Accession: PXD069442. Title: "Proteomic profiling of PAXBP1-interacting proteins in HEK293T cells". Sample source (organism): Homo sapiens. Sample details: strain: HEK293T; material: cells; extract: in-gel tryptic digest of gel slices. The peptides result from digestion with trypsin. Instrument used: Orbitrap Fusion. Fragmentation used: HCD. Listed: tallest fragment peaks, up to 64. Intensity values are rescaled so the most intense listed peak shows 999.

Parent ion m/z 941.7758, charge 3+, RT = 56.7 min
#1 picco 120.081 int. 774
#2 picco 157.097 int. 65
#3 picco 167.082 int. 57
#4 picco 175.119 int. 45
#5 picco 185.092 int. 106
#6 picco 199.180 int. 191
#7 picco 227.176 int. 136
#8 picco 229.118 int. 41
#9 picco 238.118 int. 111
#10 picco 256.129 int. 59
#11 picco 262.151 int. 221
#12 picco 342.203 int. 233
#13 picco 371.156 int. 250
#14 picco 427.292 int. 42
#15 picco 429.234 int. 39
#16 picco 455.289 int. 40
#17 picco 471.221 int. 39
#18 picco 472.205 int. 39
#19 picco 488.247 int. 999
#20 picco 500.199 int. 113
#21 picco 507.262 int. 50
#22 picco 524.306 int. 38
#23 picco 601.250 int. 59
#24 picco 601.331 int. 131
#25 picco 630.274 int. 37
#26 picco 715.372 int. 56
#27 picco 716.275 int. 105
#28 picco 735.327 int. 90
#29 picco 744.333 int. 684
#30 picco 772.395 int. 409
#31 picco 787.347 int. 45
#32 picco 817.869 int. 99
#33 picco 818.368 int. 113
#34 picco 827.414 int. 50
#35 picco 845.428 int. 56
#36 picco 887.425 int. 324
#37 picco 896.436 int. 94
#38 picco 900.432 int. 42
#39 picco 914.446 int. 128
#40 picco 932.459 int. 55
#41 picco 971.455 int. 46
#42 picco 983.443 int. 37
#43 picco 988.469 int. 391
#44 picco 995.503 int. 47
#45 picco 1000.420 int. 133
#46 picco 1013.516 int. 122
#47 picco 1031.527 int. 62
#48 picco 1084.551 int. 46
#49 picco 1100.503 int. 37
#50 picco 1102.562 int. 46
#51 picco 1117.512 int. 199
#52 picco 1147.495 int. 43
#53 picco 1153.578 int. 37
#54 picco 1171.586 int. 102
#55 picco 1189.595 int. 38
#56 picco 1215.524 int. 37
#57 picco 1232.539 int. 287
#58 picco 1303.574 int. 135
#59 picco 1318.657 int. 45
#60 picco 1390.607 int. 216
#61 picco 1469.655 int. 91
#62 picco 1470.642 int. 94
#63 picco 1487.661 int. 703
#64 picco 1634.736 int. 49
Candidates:
#1 LLDLSDSTSVASFPSADETDGNLPESR	confident, 99%
Elemental formula: C118H187N31O49 | Calculated monoisotopic mass: 2822.3094 Da | Mass error: -1.4 ppm | Share of listed intensity explained: 91% | Bonds covered: 21 of 26 | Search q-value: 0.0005 | Source protein: Rho-associated protein kinase 1 (ROCK1, Q13464) | Residues: 1094-1120 | Protein's organism: Homo sapiens | Observed mass: 2822.306 Da
Peak labels:
175.119,y1
262.151,y2
488.247,y4
601.331,y5
715.372,y6
772.395,y7
887.425,y8
988.469,y9
1117.512,y10
1232.539,y11
1303.574,y12
1390.607,y13
1487.661,y14
744.333,y14^2+
1634.736,y15
817.869,y15^2+
227.176,b2
342.203,b3
455.289,b4
845.428,b8
932.459,b9
1031.527,b10
1102.562,b11
1189.595,b12
471.221,y4-NH3
1215.524,y11-NH3
1469.655,y14-H2O
1470.642,y14-NH3
735.327,y14-H2O^2+
524.306,b5-H2O
827.414,b8-H2O
914.446,b9-H2O
1013.516,b10-H2O
1084.551,b11-H2O
1171.586,b12-H2O
1318.657,b13-H2O
199.180,a2
427.292,a4
157.097,internal PS-CO
167.082,internal PS-H2O
185.092,internal PS
229.118,internal LD
238.118,internal PSA-H2O
256.129,internal PSA
371.156,internal PSAD
429.234,internal LDLS
500.199,internal PSADE
601.250,internal PSADET
120.081,immonium F
818.368,y15^2+ 13C